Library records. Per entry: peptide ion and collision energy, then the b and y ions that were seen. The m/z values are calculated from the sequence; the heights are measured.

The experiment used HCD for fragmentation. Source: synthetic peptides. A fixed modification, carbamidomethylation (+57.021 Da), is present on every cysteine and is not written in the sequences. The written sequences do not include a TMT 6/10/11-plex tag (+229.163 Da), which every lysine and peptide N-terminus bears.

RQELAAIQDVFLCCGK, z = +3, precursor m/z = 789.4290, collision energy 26
(297.168,2) = y3++
(376.276,9) = y1+
(377.183,19) = y4++
(414.250,2) = b5++
(433.297,25) = y2+
(433.725,8) = y5++
(449.769,8) = b6++
(506.311,9) = b7++
(507.259,8) = y6++
(570.340,21) = b8++
(593.328,38) = y3+
(627.854,100) = b9++
(643.372,4) = b3+
(677.388,75) = b10++
(750.922,79) = b11++
(753.359,66) = y4+
(807.464,62) = b12++
(827.494,2) = b5+
(866.443,38) = y5+
(887.480,25) = b13++
(898.531,4) = b6+
(967.495,9) = b14++
(996.006,4) = b15++
(1011.615,6) = b7+
(1013.511,34) = y6+
(1112.579,15) = y7+
(1139.673,2) = b8+
(1227.606,8) = y8+
(1254.700,6) = b9+
(1353.769,8) = b10+
(1355.665,6) = y9+
(1500.837,6) = b11+
(1613.921,4) = b12+

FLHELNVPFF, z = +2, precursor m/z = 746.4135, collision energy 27
(313.155,12) = y2+
(410.207,100) = y3+
(435.258,7) = b5++
(490.323,2) = b2+
(492.279,73) = b6++
(509.276,6) = y4+
(541.813,76) = b7++
(590.340,20) = b8++
(627.382,5) = b3+
(663.874,10) = b9++
(756.424,8) = b4+
(869.508,8) = b5+
(983.551,27) = b6+
(1082.620,91) = b7+

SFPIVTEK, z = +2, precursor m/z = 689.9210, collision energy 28
(317.202,84) = b1+
(376.276,48) = y1+
(458.289,3) = y6++
(464.271,84) = b2+
(505.318,20) = y2+
(531.823,3) = y7++
(561.323,8) = b3+
(606.366,51) = y3+
(674.407,32) = b4+
(705.434,42) = y4+
(773.476,26) = b5+
(818.518,10) = y5+
(874.524,8) = b6+
(915.571,100) = y6+
(1003.566,12) = b7+
(1062.640,20) = y7+

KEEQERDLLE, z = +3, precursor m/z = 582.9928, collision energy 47
(148.060,53) = y1+
(261.145,28) = y2+
(294.218,27) = b1++
(358.739,57) = b2++
(423.260,100) = b3++
(487.290,87) = b4++
(551.811,75) = b5++
(587.428,13) = b1+
(629.861,8) = b6++
(645.357,40) = y5+
(687.375,15) = b7++
(774.399,13) = y6+
(902.458,28) = y7+
(1031.500,19) = y8+
(1160.543,14) = y9+

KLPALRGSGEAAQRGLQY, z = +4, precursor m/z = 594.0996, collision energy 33
(182.081,100) = y1+
(350.760,100) = b2++
(489.973,100) = b10+++
(837.440,100) = y16++

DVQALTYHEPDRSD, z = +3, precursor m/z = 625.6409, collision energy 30
(134.045,4) = y1+
(221.077,2) = y2+
(345.197,6) = b1+
(377.178,16) = y3+
(428.183,48) = y7++
(444.266,5) = b2+
(509.715,20) = y8++
(560.239,14) = y9++
(572.324,21) = b3+
(579.311,30) = b8++
(589.258,100) = y5+
(643.361,55) = b4+
(643.833,55) = b9++
(652.299,2) = y11++
(718.300,57) = y6+
(749.872,4) = b11++
(756.445,28) = b5+
(855.359,46) = y7+
(857.493,33) = b6+
(1018.422,17) = y8+
(1020.556,21) = b7+
(1119.470,14) = y9+

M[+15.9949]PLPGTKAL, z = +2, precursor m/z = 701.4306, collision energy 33
(377.206,100) = b1+
(408.263,16) = y6++
(464.805,1) = y7++
(474.258,2) = b2+
(513.331,6) = y8++
(560.397,8) = y3+
(587.342,28) = b3+
(600.365,13) = b7++
(635.883,20) = b8++
(661.445,4) = y4+
(718.466,4) = y5+
(815.519,72) = y6+
(842.464,1) = b6+
(928.603,3) = y7+
(1025.656,63) = y8+

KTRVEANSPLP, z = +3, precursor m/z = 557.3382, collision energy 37
(116.071,91) = y1+
(294.218,2) = b1++
(344.742,1) = b2++
(422.792,4) = b3++
(536.848,8) = b5++
(572.366,5) = b6++
(587.428,2) = b1+
(629.388,39) = b7++
(672.904,100) = b8++
(721.430,26) = b9++
(777.972,26) = b10++